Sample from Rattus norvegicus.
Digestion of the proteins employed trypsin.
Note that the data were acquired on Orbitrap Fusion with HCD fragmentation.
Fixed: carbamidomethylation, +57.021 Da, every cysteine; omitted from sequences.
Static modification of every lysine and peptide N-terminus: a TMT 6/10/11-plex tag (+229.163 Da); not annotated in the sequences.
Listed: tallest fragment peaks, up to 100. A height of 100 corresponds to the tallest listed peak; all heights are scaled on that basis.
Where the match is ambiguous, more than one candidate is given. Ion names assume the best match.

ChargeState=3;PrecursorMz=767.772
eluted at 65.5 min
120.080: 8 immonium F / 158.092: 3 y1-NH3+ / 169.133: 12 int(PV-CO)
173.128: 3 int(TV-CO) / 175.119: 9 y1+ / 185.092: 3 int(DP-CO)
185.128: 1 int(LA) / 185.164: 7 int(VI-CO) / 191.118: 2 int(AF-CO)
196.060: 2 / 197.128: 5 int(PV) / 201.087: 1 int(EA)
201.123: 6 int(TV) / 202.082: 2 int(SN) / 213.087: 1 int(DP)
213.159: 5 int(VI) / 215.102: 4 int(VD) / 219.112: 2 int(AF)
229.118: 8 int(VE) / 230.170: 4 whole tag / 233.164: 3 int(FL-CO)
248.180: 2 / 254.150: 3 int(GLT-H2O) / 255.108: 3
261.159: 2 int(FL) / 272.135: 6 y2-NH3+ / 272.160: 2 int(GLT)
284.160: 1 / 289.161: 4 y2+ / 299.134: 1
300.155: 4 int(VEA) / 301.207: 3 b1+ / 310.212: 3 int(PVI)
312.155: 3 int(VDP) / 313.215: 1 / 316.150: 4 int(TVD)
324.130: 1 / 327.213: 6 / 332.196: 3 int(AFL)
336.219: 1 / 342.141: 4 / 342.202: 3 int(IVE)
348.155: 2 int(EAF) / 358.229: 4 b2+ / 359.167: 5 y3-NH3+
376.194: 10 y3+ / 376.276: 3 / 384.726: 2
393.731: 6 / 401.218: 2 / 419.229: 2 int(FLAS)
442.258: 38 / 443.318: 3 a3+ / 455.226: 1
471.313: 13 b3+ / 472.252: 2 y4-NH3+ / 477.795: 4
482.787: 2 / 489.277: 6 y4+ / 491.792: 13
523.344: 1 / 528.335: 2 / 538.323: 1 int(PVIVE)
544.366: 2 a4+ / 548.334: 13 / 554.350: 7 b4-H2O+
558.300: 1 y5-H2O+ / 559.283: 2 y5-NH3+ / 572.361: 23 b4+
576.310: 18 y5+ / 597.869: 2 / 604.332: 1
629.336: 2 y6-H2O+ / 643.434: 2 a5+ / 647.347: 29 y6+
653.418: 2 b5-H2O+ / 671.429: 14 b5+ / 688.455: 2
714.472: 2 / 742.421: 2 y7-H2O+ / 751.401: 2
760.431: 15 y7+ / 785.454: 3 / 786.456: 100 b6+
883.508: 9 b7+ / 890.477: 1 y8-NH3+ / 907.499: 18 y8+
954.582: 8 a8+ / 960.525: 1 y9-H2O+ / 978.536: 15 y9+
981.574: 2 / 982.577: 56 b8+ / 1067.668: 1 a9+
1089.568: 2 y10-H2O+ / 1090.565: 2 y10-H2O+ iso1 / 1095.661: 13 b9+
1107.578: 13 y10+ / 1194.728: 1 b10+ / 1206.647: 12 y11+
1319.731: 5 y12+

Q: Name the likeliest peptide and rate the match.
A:
- AGLTVDPVIVEAFLASLSNR (prob. 0.99)

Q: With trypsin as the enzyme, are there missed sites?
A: None present.

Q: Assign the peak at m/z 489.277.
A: Ion: y4+. m/z: 489.277. Corresponds to the last 4 residues (LSNR), charge 1+.

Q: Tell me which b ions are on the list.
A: b1, b2, b3, b4, b5, b6, b7, b8, b9 and b10.

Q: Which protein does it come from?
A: Phosphatidylinositol 4-kinase alpha (Pi4ka, O08662), residues 573 to 592.